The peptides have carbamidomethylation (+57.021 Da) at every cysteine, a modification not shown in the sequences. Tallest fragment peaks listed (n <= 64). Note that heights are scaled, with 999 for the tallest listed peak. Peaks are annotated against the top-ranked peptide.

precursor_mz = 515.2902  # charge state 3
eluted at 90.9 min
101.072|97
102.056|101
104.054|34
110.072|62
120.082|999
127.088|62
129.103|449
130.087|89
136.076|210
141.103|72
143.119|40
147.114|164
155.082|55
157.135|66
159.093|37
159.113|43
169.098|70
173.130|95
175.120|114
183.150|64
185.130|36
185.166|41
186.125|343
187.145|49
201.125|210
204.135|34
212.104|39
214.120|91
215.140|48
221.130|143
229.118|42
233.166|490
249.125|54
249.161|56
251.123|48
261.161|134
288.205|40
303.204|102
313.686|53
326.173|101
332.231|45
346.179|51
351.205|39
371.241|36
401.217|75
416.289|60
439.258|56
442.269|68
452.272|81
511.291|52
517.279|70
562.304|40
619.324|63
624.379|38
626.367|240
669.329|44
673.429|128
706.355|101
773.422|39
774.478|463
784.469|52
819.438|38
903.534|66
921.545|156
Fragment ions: 102.06 Imm-E, 136.08 Imm-Y, 175.12 y1+, 186.13 a2+, 214.12 b2+, 313.69 y5++, 401.22 y3+, 626.37 y5+
Sequence: NVIYSILDPKPER - 0.90
Mods: none | Elemental formula: C70H114N18O21 | Precursor mass error: +5.3 ppm | Intensity explained: 17% | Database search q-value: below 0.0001 | Protein: non-specific serine/threonine protein kinase (CAALFM_CR06040WA, A0A1D8PT49) | Residues whose order the peaks leave open: N1-V2, I3-D8, P9-K10, P11-E12

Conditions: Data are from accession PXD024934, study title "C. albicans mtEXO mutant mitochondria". Sample origin: Candida albicans. Sample details: material: isolated mitochondria; extract: FASP trypsin digest. Enzymatic digestion was performed using trypsin. Instrument = LTQ Orbitrap Elite; fragmentation = HCD.